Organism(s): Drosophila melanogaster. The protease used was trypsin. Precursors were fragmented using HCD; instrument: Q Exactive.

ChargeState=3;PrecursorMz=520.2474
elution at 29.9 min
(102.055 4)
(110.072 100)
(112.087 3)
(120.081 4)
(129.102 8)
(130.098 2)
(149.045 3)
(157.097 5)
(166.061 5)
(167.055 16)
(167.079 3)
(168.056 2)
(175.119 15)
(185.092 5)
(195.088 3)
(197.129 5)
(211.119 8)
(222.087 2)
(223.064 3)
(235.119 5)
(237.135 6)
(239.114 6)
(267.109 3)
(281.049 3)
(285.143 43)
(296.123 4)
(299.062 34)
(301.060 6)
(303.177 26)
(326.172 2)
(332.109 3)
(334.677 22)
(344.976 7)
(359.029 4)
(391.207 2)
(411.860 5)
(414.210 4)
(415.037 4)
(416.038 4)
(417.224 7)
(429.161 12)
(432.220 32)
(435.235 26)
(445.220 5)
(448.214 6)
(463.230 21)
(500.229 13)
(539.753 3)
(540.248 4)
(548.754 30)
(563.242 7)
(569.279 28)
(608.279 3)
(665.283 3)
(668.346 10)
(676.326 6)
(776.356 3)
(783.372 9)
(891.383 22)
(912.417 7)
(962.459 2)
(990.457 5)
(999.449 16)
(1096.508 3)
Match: (pyro)-QLTHPSEDVHEQR (confidence 0.99)
Modifications: cyclisation to pyroglutamate on the N-terminus; Formula: C65H99N21O24; Theoretical neutral mass: 1557.7172 Da; Precursor mass error: +2.0 ppm; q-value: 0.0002; Observed mass: 1557.720 Da
What each peak is:
110.072: imm H
285.143: y4^2
432.220: y3
548.754: y9^2
569.279: y4
303.177: y2
435.235: a4
891.383: b8
334.677: y5^2
463.230: b4
999.449: y8
175.119: y1
500.229: y8^2
429.161: PSED internal
668.346: y5
783.372: y6
211.119: TH-CO internal
912.417: y7
239.114: TH internal
237.135: VH internal
185.092: PS internal
990.457: b9
157.097: PS-CO internal
235.119: HP internal
197.129: a2
445.220: b4-H2O
411.860: y10^3
414.210: y3-H2O
102.055: imm E
332.109: SED internal
1096.508: y9
776.356: b7
267.109: HE internal
112.087: imm R-NH3
608.279: y10-H2O^2
539.753: y9-H2O^2
326.172: b3
962.459: a9